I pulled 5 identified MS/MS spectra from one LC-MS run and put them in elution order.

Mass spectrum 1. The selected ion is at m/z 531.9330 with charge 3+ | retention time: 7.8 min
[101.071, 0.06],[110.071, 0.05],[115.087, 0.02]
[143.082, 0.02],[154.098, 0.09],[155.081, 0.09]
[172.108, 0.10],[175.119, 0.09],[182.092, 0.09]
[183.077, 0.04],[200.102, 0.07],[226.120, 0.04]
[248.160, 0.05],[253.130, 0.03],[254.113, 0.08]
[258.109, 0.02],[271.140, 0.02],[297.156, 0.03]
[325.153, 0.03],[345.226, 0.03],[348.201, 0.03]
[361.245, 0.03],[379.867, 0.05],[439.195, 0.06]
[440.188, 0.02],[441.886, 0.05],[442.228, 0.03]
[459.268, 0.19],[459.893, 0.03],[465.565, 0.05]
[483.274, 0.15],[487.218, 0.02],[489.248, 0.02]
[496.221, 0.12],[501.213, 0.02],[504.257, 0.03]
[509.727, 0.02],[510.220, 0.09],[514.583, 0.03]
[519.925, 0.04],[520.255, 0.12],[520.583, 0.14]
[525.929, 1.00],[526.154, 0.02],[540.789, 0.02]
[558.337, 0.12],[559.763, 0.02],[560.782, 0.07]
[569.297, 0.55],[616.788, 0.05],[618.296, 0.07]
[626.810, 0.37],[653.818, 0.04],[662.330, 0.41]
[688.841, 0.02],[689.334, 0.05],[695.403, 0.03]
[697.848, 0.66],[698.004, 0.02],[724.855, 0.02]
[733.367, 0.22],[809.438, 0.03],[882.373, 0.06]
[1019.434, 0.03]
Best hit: QAAADGDRNHVNVAR
Confidence in the match: firm, 99%
Next best: none
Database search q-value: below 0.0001 | Source protein: Tetratricopeptide TPR_2 repeat protein (Amuc_0610, B2UPH0) | Organism: Akkermansia muciniphila
Peak annotations:
[101.071, 0.06] "a1",[110.071, 0.05] "imm. H",[115.087, 0.02] "internal AA-CO"
[143.082, 0.02] "internal AA",[154.098, 0.09] "none",[155.081, 0.09] "none"
[172.108, 0.10] "a2",[175.119, 0.09] "y1",[182.092, 0.09] "b2-H2O"
[183.077, 0.04] "b2-NH3",[200.102, 0.07] "b2",[226.120, 0.04] "none"
[248.160, 0.05] "none",[253.130, 0.03] "b3-H2O",[254.113, 0.08] "b3-NH3"
[258.109, 0.02] "internal AAD",[271.140, 0.02] "b3",[297.156, 0.03] "none"
[325.153, 0.03] "b4-NH3",[345.226, 0.03] "y3",[348.201, 0.03] "y6(2+)"
[361.245, 0.03] "none",[379.867, 0.05] "none",[439.195, 0.06] "b5-H2O"
[440.188, 0.02] "none",[441.886, 0.05] "y12(3+)",[442.228, 0.03] "none"
[459.268, 0.19] "y4",[459.893, 0.03] "none",[465.565, 0.05] "y13(3+)"
[483.274, 0.15] "y8(2+)",[487.218, 0.02] "none",[489.248, 0.02] "y14(3+)"
[496.221, 0.12] "none",[501.213, 0.02] "none",[504.257, 0.03] "none"
[509.727, 0.02] "b10-H2O(2+)",[510.220, 0.09] "b10-NH3(2+)",[514.583, 0.03] "none"
[519.925, 0.04] "none",[520.255, 0.12] "none",[520.583, 0.14] "none"
[525.929, 1.00] "precursor-H2O(3+)",[526.154, 0.02] "none",[540.789, 0.02] "y9(2+)"
[558.337, 0.12] "y5",[559.763, 0.02] "none",[560.782, 0.07] "y10-NH3(2+)"
[569.297, 0.55] "y10(2+)",[616.788, 0.05] "none",[618.296, 0.07] "y11-NH3(2+)"
[626.810, 0.37] "y11(2+)",[653.818, 0.04] "y12-NH3(2+)",[662.330, 0.41] "y12(2+)"
[688.841, 0.02] "y13-H2O(2+)",[689.334, 0.05] "y13-NH3(2+)",[695.403, 0.03] "none"
[697.848, 0.66] "y13(2+)",[698.004, 0.02] "none",[724.855, 0.02] "y14-NH3(2+)"
[733.367, 0.22] "y14(2+)",[809.438, 0.03] "y7",[882.373, 0.06] "b9-NH3"
[1019.434, 0.03] "b10-NH3"

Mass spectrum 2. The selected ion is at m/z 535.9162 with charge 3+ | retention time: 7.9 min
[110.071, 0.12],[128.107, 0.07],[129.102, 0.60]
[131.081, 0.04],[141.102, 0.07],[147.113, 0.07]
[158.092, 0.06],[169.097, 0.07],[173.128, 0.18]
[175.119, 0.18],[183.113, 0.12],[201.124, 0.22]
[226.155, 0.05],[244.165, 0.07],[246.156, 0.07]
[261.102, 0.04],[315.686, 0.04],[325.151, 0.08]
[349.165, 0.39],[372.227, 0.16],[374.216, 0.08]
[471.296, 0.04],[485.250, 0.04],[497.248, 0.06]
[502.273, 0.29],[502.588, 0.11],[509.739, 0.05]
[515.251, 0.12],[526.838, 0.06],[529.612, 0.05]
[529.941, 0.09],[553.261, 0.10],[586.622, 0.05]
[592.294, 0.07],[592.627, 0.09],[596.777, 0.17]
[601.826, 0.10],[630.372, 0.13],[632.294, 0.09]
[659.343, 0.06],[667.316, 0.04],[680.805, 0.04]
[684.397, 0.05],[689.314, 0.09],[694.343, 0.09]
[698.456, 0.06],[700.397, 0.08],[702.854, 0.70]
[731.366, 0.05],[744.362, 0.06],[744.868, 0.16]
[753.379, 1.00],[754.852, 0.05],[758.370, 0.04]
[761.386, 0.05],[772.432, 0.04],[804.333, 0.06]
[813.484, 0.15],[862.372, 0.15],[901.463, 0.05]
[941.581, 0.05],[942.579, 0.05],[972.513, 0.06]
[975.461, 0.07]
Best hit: EVNASSEQEEKEAR
Confidence in the match: firm, 99%
Next best: none
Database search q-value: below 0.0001 | Source protein: Ankyrin (Amuc_1063, B2UR04) | Organism: Akkermansia muciniphila
Peak annotations:
[110.071, 0.12] "none",[128.107, 0.07] "none",[129.102, 0.60] "none"
[131.081, 0.04] "none",[141.102, 0.07] "none",[147.113, 0.07] "none"
[158.092, 0.06] "y1-NH3",[169.097, 0.07] "none",[173.128, 0.18] "none"
[175.119, 0.18] "y1",[183.113, 0.12] "none",[201.124, 0.22] "a2"
[226.155, 0.05] "none",[244.165, 0.07] "none",[246.156, 0.07] "y2"
[261.102, 0.04] "none",[315.686, 0.04] "none",[325.151, 0.08] "b3-H2O"
[349.165, 0.39] "none",[372.227, 0.16] "none",[374.216, 0.08] "none"
[471.296, 0.04] "none",[485.250, 0.04] "none",[497.248, 0.06] "none"
[502.273, 0.29] "none",[502.588, 0.11] "none",[509.739, 0.05] "y8(2+)"
[515.251, 0.12] "none",[526.838, 0.06] "none",[529.612, 0.05] "none"
[529.941, 0.09] "none",[553.261, 0.10] "y9(2+)",[586.622, 0.05] "none"
[592.294, 0.07] "none",[592.627, 0.09] "none",[596.777, 0.17] "y10(2+)"
[601.826, 0.10] "none",[630.372, 0.13] "none",[632.294, 0.09] "y11(2+)"
[659.343, 0.06] "none",[667.316, 0.04] "none",[680.805, 0.04] "b12(2+)"
[684.397, 0.05] "none",[689.314, 0.09] "y12(2+)",[694.343, 0.09] "none"
[698.456, 0.06] "none",[700.397, 0.08] "none",[702.854, 0.70] "none"
[731.366, 0.05] "none",[744.362, 0.06] "y6-NH3",[744.868, 0.16] "none"
[753.379, 1.00] "none",[754.852, 0.05] "none",[758.370, 0.04] "none"
[761.386, 0.05] "y6",[772.432, 0.04] "none",[804.333, 0.06] "none"
[813.484, 0.15] "none",[862.372, 0.15] "none",[901.463, 0.05] "none"
[941.581, 0.05] "none",[942.579, 0.05] "none",[972.513, 0.06] "none"
[975.461, 0.07] "none"
Probably mixed in: KKLSGIAPQK [z=2] - y1 147.113, y3 372.227, b7 698.456, y7 700.397, y8 813.484, y9 941.581

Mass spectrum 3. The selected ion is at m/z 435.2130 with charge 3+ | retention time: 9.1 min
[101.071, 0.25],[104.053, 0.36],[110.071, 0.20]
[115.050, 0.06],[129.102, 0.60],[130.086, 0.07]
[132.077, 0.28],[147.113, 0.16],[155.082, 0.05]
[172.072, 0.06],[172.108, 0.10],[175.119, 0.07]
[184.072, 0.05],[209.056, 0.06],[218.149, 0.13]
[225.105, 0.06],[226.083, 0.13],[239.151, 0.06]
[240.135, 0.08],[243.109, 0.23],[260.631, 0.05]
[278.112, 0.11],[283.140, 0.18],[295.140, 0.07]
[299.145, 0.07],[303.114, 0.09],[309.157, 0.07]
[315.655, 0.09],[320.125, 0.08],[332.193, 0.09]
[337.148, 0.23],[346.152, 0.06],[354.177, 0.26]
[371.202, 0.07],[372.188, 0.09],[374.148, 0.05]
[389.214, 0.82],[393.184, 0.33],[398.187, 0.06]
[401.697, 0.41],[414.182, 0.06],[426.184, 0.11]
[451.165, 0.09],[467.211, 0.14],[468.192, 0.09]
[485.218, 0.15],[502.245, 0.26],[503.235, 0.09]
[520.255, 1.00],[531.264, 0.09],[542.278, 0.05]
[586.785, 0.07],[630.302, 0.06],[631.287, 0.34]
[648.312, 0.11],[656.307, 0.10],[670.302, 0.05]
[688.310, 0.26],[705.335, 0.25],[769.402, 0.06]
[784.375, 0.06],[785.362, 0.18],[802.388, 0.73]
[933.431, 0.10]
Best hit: NQKMPGQMGNAK
Confidence in the match: firm, 99%
Next best: none
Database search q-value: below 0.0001 | Source protein: Large ribosomal subunit protein uL3 (rplC, B2UMU0) | Organism: Akkermansia muciniphila
Peak annotations:
[101.071, 0.25] "imm. Q",[104.053, 0.36] "imm. M",[110.071, 0.20] "none"
[115.050, 0.06] "none",[129.102, 0.60] "y1-H2O",[130.086, 0.07] "y1-NH3"
[132.077, 0.28] "none",[147.113, 0.16] "y1",[155.082, 0.05] "internal PG"
[172.072, 0.06] "internal GN",[172.108, 0.10] "none",[175.119, 0.07] "none"
[184.072, 0.05] "none",[209.056, 0.06] "none",[218.149, 0.13] "y2"
[225.105, 0.06] "none",[226.083, 0.13] "b2-NH3",[239.151, 0.06] "none"
[240.135, 0.08] "none",[243.109, 0.23] "b2",[260.631, 0.05] "y5(2+)"
[278.112, 0.11] "none",[283.140, 0.18] "internal PGQ",[295.140, 0.07] "none"
[299.145, 0.07] "none",[303.114, 0.09] "internal MGN",[309.157, 0.07] "none"
[315.655, 0.09] "none",[320.125, 0.08] "none",[332.193, 0.09] "y3"
[337.148, 0.23] "none",[346.152, 0.06] "none",[354.177, 0.26] "b3-NH3"
[371.202, 0.07] "b3",[372.188, 0.09] "y4-NH3",[374.148, 0.05] "internal GQMG"
[389.214, 0.82] "y4",[393.184, 0.33] "y8-NH3(2+)",[398.187, 0.06] "none"
[401.697, 0.41] "y8(2+)",[414.182, 0.06] "internal MPGQ",[426.184, 0.11] "none"
[451.165, 0.09] "none",[467.211, 0.14] "none",[468.192, 0.09] "none"
[485.218, 0.15] "b4-NH3",[502.245, 0.26] "b4",[503.235, 0.09] "none"
[520.255, 1.00] "y5",[531.264, 0.09] "y10(2+)",[542.278, 0.05] "none"
[586.785, 0.07] "y11-NH3(2+)",[630.302, 0.06] "none",[631.287, 0.34] "y6-NH3"
[648.312, 0.11] "y6",[656.307, 0.10] "none",[670.302, 0.05] "none"
[688.310, 0.26] "y7-NH3",[705.335, 0.25] "y7",[769.402, 0.06] "none"
[784.375, 0.06] "b7",[785.362, 0.18] "y8-NH3",[802.388, 0.73] "y8"
[933.431, 0.10] "y9"

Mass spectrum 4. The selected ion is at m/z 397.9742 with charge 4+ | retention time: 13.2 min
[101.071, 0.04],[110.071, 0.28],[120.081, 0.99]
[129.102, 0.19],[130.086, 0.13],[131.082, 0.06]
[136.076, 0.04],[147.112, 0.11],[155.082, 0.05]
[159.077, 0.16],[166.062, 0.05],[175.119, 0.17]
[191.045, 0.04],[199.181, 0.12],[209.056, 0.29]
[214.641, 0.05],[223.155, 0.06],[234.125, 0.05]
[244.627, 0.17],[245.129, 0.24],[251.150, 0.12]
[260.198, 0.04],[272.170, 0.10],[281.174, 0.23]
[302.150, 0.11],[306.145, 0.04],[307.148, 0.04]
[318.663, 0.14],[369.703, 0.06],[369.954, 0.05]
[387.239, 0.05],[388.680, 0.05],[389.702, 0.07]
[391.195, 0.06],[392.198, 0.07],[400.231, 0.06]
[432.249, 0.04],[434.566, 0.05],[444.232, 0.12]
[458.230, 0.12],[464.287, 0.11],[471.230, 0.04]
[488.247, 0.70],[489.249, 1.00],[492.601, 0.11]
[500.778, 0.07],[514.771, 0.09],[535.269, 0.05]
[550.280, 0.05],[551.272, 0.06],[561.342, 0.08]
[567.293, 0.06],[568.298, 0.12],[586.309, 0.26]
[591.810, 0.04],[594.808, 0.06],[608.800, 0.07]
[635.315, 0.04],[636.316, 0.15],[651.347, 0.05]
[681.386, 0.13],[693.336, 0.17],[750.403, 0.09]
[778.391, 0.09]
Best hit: LHQENRLHPGFIK
Confidence in the match: firm, 99%
Next best: none
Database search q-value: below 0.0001 | Source protein: Tetratricopeptide TPR_2 repeat protein (Amuc_0025, B2UL83) | Organism: Akkermansia muciniphila
Peak annotations:
[101.071, 0.04] "imm. Q",[110.071, 0.28] "imm. H",[120.081, 0.99] "imm. F"
[129.102, 0.19] "y1-H2O",[130.086, 0.13] "y1-NH3",[131.082, 0.06] "none"
[136.076, 0.04] "none",[147.112, 0.11] "y1",[155.082, 0.05] "none"
[159.077, 0.16] "none",[166.062, 0.05] "none",[175.119, 0.17] "none"
[191.045, 0.04] "none",[199.181, 0.12] "none",[209.056, 0.29] "none"
[214.641, 0.05] "none",[223.155, 0.06] "a2",[234.125, 0.05] "none"
[244.627, 0.17] "none",[245.129, 0.24] "none",[251.150, 0.12] "b2"
[260.198, 0.04] "y2",[272.170, 0.10] "none",[281.174, 0.23] "y5(2+)"
[302.150, 0.11] "internal PGF",[306.145, 0.04] "none",[307.148, 0.04] "none"
[318.663, 0.14] "none",[369.703, 0.06] "y12(4+)",[369.954, 0.05] "y12(4+) M+1"
[387.239, 0.05] "none",[388.680, 0.05] "none",[389.702, 0.07] "b6(2+)"
[391.195, 0.06] "none",[392.198, 0.07] "none",[400.231, 0.06] "none"
[432.249, 0.04] "none",[434.566, 0.05] "none",[444.232, 0.12] "none"
[458.230, 0.12] "none",[464.287, 0.11] "y4",[471.230, 0.04] "none"
[488.247, 0.70] "none",[489.249, 1.00] "none",[492.601, 0.11] "y12(3+)"
[500.778, 0.07] "none",[514.771, 0.09] "b8(2+)",[535.269, 0.05] "none"
[550.280, 0.05] "none",[551.272, 0.06] "none",[561.342, 0.08] "y5"
[567.293, 0.06] "none",[568.298, 0.12] "none",[586.309, 0.26] "none"
[591.810, 0.04] "b10(2+)",[594.808, 0.06] "none",[608.800, 0.07] "none"
[635.315, 0.04] "none",[636.316, 0.15] "none",[651.347, 0.05] "none"
[681.386, 0.13] "none",[693.336, 0.17] "none",[750.403, 0.09] "a6"
[778.391, 0.09] "b6"
Probably mixed in: TGFPTDR [z=2] - b2 159.077, y1 175.119, b3 306.145, y3 391.195, y4 488.247, y5 635.315

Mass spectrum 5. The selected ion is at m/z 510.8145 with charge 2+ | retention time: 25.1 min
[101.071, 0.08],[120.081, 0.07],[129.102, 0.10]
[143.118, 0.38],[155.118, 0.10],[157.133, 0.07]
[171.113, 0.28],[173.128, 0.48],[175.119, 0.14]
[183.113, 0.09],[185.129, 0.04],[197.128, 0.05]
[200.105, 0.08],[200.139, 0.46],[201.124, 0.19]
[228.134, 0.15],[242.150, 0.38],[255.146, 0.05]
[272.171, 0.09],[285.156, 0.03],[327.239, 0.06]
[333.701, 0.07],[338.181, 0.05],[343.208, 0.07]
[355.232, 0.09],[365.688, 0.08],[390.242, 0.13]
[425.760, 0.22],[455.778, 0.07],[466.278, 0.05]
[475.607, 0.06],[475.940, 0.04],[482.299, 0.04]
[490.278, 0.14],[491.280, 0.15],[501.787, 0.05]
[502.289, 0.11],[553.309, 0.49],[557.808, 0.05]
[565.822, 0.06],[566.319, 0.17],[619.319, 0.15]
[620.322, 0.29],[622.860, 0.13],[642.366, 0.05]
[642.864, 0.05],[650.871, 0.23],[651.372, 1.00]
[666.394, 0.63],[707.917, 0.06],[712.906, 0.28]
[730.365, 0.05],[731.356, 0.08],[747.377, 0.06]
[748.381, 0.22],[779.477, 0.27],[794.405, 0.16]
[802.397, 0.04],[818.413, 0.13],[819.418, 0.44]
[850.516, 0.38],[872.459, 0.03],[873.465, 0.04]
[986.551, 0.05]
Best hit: GLALLSKYR
Confidence in the match: firm, 99%
Next best: none
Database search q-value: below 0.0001 | Source protein: Endonuclease/exonuclease/phosphatase (Amuc_1518, B2ULF2) | Organism: Akkermansia muciniphila
Peak annotations:
[101.071, 0.08] "none",[120.081, 0.07] "none",[129.102, 0.10] "none"
[143.118, 0.38] "a2",[155.118, 0.10] "none",[157.133, 0.07] "none"
[171.113, 0.28] "b2",[173.128, 0.48] "none",[175.119, 0.14] "y1"
[183.113, 0.09] "none",[185.129, 0.04] "none",[197.128, 0.05] "none"
[200.105, 0.08] "none",[200.139, 0.46] "none",[201.124, 0.19] "none"
[228.134, 0.15] "none",[242.150, 0.38] "b3",[255.146, 0.05] "none"
[272.171, 0.09] "none",[285.156, 0.03] "none",[327.239, 0.06] "a4"
[333.701, 0.07] "y5(2+)",[338.181, 0.05] "y2",[343.208, 0.07] "none"
[355.232, 0.09] "b4",[365.688, 0.08] "none",[390.242, 0.13] "y6(2+)"
[425.760, 0.22] "y7(2+)",[455.778, 0.07] "none",[466.278, 0.05] "y3"
[475.607, 0.06] "none",[475.940, 0.04] "none",[482.299, 0.04] "y8(2+)"
[490.278, 0.14] "none",[491.280, 0.15] "none",[501.787, 0.05] "none"
[502.289, 0.11] "none",[553.309, 0.49] "y4",[557.808, 0.05] "none"
[565.822, 0.06] "none",[566.319, 0.17] "none",[619.319, 0.15] "none"
[620.322, 0.29] "none",[622.860, 0.13] "none",[642.366, 0.05] "none"
[642.864, 0.05] "none",[650.871, 0.23] "none",[651.372, 1.00] "none"
[666.394, 0.63] "y5",[707.917, 0.06] "none",[712.906, 0.28] "none"
[730.365, 0.05] "none",[731.356, 0.08] "none",[747.377, 0.06] "none"
[748.381, 0.22] "none",[779.477, 0.27] "y6",[794.405, 0.16] "none"
[802.397, 0.04] "none",[818.413, 0.13] "none",[819.418, 0.44] "none"
[850.516, 0.38] "y7",[872.459, 0.03] "none",[873.465, 0.04] "none"
[986.551, 0.05] "none"
Probably mixed in: SLAQEFAPR [z=2] - b2 201.124, y2 272.171, y3 343.208, y4 490.278, y5 619.319, y6 747.377, y7 818.413

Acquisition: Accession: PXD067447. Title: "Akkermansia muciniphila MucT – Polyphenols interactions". In terms of species, the sample is from Akkermansia muciniphila ATCC BAA-835. Sample details: strain: MucT (ATCC BAA-835); material: cells; medium: basal medium; treatment: vehicle control; time: 21 h. Cleaved with trypsin. Fragment spectra were generated by HCD and measured on Orbitrap Exploris 480.